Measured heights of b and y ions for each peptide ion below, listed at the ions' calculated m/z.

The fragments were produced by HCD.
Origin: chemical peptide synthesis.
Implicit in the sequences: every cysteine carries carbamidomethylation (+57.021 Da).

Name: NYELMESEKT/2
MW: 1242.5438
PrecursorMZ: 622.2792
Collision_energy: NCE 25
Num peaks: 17
120.066 4 y1
248.160 10 y2
278.114 50 b2
377.203 3 y3
407.156 37 b3
464.235 14 y4
520.240 13 b4
565.258 8 y9++
593.278 20 y5
651.281 4 b5
724.318 41 y6
780.323 4 b6
837.402 56 y7
867.355 1 b7
966.445 100 y8
996.398 2 b8
1129.508 5 y9

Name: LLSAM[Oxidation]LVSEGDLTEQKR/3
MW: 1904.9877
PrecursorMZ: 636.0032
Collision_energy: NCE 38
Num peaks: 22
175.119 43 y1
227.175 32 b2
303.214 4 y2
331.185 3 y5++
387.727 10 y6++
431.272 27 y3
445.241 3 y7++
473.751 8 y8++
532.280 8 b5
538.273 3 y9++
560.315 24 y4
581.789 17 y10++
631.323 11 y11++
661.363 45 y5
687.865 3 y12++
774.447 45 y6
889.474 13 y7
946.495 54 y8
1075.538 25 y9
1162.570 100 y10
1261.638 33 y11
1374.722 12 y12

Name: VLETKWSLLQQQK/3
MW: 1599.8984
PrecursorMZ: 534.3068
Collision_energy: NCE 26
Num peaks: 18
147.113 3 y1
213.160 24 b2
275.171 2 y2
322.690 3 y5++
342.202 1 b3
379.232 1 y6++
403.230 5 y3
422.732 2 b7++
531.289 14 y4
579.835 8 y9++
630.359 22 y10++
644.373 16 y5
694.880 100 y11++
751.422 57 y12++
757.457 6 y6
844.489 15 y7
957.540 4 b8
1030.568 13 y8

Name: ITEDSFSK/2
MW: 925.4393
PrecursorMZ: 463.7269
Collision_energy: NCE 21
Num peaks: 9
147.113 1 y1
215.139 48 b2
234.145 3 y2
407.185 8 y7++
459.209 2 b4
468.245 5 y4
583.272 13 y5
712.315 100 y6
813.362 89 y7

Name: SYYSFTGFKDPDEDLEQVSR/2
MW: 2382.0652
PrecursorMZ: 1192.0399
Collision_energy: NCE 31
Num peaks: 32
175.119 9 y1
251.103 22 b2
262.151 7 y2
361.219 4 y3
414.166 10 b3
489.278 12 y4
501.198 7 b4
618.321 5 y5
715.842 5 y12++
731.405 23 y6
749.314 2 b6
789.376 2 y13++
806.336 2 b7
817.886 4 y14++
846.432 7 y7
868.410 8 y15++
941.945 7 y16++
953.404 2 b8
975.474 20 y8
985.461 12 y17++
1066.992 12 y18++
1090.501 3 y9
1148.524 3 y19++
1187.554 100 y10
1196.526 24 b10
1302.581 32 y11
1408.606 4 b12
1430.676 18 y12
1577.744 8 y13
1634.766 18 y14
1652.675 3 b14
1735.813 9 y15

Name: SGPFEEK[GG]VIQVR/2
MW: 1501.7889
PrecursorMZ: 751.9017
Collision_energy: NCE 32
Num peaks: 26
145.061 2 b2
175.119 27 y1
242.114 30 b3
274.187 22 y2
389.182 7 b4
402.246 54 y3
428.772 1 y6++
445.206 2 b7++
515.330 58 y4
518.225 11 b5
557.814 2 y8++
614.398 56 y5
631.349 8 y9++
647.267 4 b6
679.875 80 y10++
708.386 13 y11++
856.536 59 y6
889.405 12 b7
985.579 100 y7
988.473 11 b8
1101.557 6 b9
1114.621 93 y8
1229.616 3 b10
1261.690 40 y9
1328.684 2 b11
1358.743 3 y10

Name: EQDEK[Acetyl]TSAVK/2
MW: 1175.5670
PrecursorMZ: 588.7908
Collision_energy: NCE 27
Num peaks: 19
147.113 45 y1
246.181 20 y2
258.108 18 b2
317.218 14 y3
338.205 2 y6++
373.135 2 b3
402.727 5 y7++
404.250 45 y4
460.240 20 y8++
502.178 2 b4
505.298 89 y5
524.269 6 y9++
672.284 2 b5
675.404 66 y6
804.446 29 y7
860.363 2 b7
919.473 100 y8
931.400 1 b8
1030.469 3 b9

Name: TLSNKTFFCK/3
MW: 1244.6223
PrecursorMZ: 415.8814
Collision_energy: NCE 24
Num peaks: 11
147.113 4 y1
215.139 11 b2
307.143 6 y2
415.715 4 y6++
454.212 7 y3
472.737 6 y7++
516.253 100 y8++
572.795 17 y9++
601.280 10 y4
702.328 14 y5
830.423 5 y6

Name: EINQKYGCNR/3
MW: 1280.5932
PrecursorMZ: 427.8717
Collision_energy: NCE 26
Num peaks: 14
175.119 7 y1
225.100 3 y3++
243.134 4 b2
253.611 2 y4++
289.162 11 y2
335.142 8 y5++
399.190 35 y6++
449.193 17 y3
463.219 13 y7++
506.214 70 y4
520.241 100 y8++
576.783 7 y9++
669.277 71 y5
797.372 20 y6

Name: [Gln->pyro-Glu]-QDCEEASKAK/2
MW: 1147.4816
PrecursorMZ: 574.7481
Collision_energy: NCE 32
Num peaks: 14
147.113 43 y1
218.150 49 y2
227.066 13 b2
346.245 20 y3
387.097 79 b3
433.277 54 y4
461.719 86 y8++
504.314 100 y5
516.139 39 b4
519.232 13 y9++
633.357 71 y6
645.182 37 b5
762.399 92 y7
1002.383 13 b9

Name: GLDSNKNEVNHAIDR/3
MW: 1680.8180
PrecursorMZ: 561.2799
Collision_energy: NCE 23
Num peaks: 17
171.113 12 b2
175.119 70 y1
306.167 8 y5++
363.188 12 y6++
412.722 9 y7++
474.267 39 y4
534.265 8 y9++
604.786 27 b11++
611.326 9 y5
640.305 10 b12++
655.334 24 y11++
698.850 23 y12++
725.369 13 y6
754.360 88 b14++
756.363 100 y13++
858.395 9 b8
957.464 9 b9

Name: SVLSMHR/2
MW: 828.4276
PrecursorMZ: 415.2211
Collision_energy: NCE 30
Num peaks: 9
175.119 20 y1
187.108 29 b2
265.629 3 y4++
300.192 3 b3
312.178 6 y2
322.171 14 y5++
443.218 14 y3
530.250 63 y4
643.334 100 y5

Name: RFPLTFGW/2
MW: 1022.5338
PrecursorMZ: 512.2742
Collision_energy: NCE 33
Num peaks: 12
205.097 80 y1
262.119 93 y2
304.177 12 b2
308.184 2 b5++
401.230 2 b3
409.187 7 y3
510.235 1 y4
514.314 24 b4
615.361 61 b5
720.372 2 y6
762.430 56 b6
819.451 100 b7